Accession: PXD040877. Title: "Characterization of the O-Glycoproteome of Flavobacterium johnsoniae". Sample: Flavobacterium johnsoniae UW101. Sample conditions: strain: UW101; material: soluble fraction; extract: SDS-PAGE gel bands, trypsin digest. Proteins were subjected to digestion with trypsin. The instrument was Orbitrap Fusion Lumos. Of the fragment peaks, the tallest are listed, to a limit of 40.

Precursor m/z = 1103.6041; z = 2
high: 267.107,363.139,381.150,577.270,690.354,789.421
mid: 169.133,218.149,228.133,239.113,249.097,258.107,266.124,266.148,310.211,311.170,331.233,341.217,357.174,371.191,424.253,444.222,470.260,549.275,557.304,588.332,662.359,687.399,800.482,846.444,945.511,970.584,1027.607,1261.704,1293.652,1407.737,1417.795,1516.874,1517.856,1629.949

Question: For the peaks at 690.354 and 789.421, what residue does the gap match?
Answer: With a residue mass of 99.068, valine (V) matches the gap of 99.067.

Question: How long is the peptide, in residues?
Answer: 21 amino acid residues.

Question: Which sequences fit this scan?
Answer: HENPVLVGVSFGGILVQEIAK
Match confidence: very high, 99%
Competing matches: none close

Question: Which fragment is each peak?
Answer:
218.15 y2
331.23 y3
588.33 y5
687.40 y6
800.48 y7
970.58 y9
1027.61 y10
1261.70 y12
1417.80 y14
1516.87 y15
1629.95 y16
267.11 b2
381.15 b3
577.27 b5
690.35 b6
789.42 b7
846.44 b8
945.51 b9
1293.65 b13
249.10 b2-H2O
363.14 b3-H2O
239.11 a2
549.28 a5
662.36 a6
228.13 int VQ
258.11 int QE
310.21 int PVL
311.17 int NPV
341.22 int LVQ
357.17 int VQE
371.19 int QEI
424.25 int NPVL
470.26 int LVQE

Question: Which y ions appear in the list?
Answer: y2, y3, y5, y6, y7, y9, y10, y12, y14, y15 and y16.

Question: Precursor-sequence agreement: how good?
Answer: With a calculated m/z of 1103.6152, the error comes to -10.0 ppm.

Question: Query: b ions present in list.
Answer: b2, b3, b5, b6, b7, b8, b9 and b13.

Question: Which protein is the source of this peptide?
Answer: Peptidase, family S33 unassigned peptidases (Fjoh_0102, A5FNS3), residues 58 to 78.